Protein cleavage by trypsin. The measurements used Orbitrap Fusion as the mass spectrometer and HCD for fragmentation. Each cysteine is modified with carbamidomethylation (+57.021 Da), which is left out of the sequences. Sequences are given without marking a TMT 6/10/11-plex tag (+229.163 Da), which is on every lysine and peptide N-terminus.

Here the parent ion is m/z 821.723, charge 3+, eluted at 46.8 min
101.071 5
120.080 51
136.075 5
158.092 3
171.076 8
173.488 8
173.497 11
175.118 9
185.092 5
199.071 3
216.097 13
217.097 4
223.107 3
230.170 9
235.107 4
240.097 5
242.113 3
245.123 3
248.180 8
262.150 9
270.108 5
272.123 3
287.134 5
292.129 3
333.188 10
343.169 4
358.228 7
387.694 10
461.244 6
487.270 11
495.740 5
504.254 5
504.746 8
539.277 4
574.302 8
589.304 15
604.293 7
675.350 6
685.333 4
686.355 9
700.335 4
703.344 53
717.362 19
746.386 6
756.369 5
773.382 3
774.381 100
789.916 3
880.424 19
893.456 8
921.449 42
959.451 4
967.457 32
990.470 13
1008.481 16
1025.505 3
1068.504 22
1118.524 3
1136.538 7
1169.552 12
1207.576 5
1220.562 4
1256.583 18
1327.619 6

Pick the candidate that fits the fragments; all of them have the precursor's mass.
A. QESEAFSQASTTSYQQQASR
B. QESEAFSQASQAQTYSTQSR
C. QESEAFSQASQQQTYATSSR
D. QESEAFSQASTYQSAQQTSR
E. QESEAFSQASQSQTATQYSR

Option: A; peptide: QESEAFSQASTTSYQQQASR.

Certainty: confident
Matched peaks: 101.071 imm. Q; 120.080 imm. F; 136.075 imm. Y; 158.092 y1-NH3; 175.118 y1; 216.097 SQ internal; 217.097 FS-H2O internal; 230.170 cleaved tag; 235.107 FS internal; 245.123 y2-NH3; 262.150 y2; 287.134 SQA internal; 292.129 YQ internal; 333.188 y3; 358.228 b1; 461.244 y4; 487.270 b2; 574.302 b3; 589.304 y5; 675.350 a4; 685.333 b4-H2O; 700.335 y6-NH3; 703.344 b4; 717.362 y6; 746.386 a5; 756.369 b5-H2O; 774.381 b5; 880.424 y7; 893.456 a6; 921.449 b6; 967.457 y8; 990.470 b7-H2O; 1008.481 b7; 1068.504 y9; 1118.524 b8-H2O; 1136.538 b8; 1169.552 y10; 1207.576 b9; 1256.583 y11; 1327.619 y12